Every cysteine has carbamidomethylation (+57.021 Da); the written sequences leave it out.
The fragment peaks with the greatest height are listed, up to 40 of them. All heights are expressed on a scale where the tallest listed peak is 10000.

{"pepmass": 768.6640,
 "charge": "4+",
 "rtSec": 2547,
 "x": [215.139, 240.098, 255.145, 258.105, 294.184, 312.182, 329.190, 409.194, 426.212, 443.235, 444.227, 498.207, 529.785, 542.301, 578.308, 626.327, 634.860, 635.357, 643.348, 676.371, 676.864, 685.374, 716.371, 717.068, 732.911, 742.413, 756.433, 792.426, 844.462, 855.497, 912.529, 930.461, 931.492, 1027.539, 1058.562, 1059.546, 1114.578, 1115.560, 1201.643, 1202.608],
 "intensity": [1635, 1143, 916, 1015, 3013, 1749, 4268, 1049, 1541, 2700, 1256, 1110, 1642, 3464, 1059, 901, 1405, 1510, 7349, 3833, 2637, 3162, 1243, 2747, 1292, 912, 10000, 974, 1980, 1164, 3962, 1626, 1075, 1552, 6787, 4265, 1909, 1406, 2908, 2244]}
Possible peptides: {"KYRIPADVDPLTITSSLSSDGVLTVNGPR": "high, 99%"}
Modifications: none
Theoretical neutral mass: 3070.6299 Da
Explained intensity: 70%
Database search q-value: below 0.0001
Taxon: Mus musculus
Observed mass: 3070.627 Da
Stretches of unproven order: K1-D7, V8-D9, I13-T14, S15-S18, G27-R29
Fragment matches: y(7) = 756.433, y(6) = 643.348, b(9) = 1058.562, y(3) = 329.190, y(9) = 912.529, b(12)-H2O^2 = 676.371, y(5) = 542.301, b(12)^2 = 685.374, y(4) = 443.235, b(12)-NH3^2 = 676.864, b(7) = 844.462, y(11) = 1114.578, b(9)^2 = 529.785, internal-LT = 215.139, y(10) = 1027.539, y(4)-NH3 = 426.212, b(11)^2+i = 635.357, b(11)^2 = 634.860, b(13)-H2O^2 = 732.911, y(8) = 855.497, b(10)^2 = 578.308, b(14)^2 = 792.426, y(2)-NH3 = 255.145, y(6)-NH3 = 626.327

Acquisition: The sample comes from Mus musculus. Sample details: strain: C57BL/6J; material: retina; extract: global proteome (no glycan enrichment). Proteins were cut into peptides with trypsin. Spectra from LTQ Orbitrap Velos.